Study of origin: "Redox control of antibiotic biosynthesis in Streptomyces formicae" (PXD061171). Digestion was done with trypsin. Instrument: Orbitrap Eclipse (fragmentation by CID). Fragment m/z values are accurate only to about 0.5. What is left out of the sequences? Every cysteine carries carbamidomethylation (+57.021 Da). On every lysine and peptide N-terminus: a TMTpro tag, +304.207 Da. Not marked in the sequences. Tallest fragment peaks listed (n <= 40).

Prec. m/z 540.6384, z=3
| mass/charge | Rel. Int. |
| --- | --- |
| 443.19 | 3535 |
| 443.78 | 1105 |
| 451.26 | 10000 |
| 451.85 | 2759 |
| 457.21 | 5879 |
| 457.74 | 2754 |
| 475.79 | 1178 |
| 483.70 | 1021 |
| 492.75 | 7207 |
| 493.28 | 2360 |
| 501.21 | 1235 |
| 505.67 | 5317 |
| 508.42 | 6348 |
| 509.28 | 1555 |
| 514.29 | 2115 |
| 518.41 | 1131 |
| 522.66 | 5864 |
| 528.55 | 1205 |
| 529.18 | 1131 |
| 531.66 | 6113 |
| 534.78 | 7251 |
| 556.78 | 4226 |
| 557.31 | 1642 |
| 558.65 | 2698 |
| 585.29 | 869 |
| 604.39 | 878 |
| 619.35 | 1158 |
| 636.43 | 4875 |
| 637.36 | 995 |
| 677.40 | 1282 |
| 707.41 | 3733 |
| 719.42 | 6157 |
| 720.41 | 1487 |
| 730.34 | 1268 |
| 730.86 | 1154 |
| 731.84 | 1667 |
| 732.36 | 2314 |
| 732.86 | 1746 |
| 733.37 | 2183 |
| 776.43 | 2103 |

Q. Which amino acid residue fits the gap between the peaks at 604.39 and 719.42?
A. The gap equals 115.03 and corresponds to aspartate (D), which has a residue mass of 115.03.

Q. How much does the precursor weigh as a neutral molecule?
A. That works out to 1618.893 Da: (m/z − 1.00728) × 3.

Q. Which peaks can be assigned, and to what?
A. 451.26 = y1+ or y6++; 457.21 = b6++; 492.75 = b7++; 508.42 = y2+; 509.28 = y2+ iso1; 534.78 = precursor-H2O+++; 556.78 = b8++; 585.29 = b9++; 604.39 = b3+; 619.35 = y3-NH3+; 636.43 = y3+; 637.36 = y3+ iso1; 707.41 = y4+; 719.42 = b4+; 720.41 = b4+ iso1; 776.43 = b5+

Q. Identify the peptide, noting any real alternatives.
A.
- AVEDGHAQGK	99%

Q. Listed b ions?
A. b3, b4, b5, b6, b7, b8 and b9.

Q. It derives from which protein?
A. Putative oxidoreductase (KY5_7010c, A0A291QKD2), residues 291 to 300.

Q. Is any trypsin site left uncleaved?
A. Zero.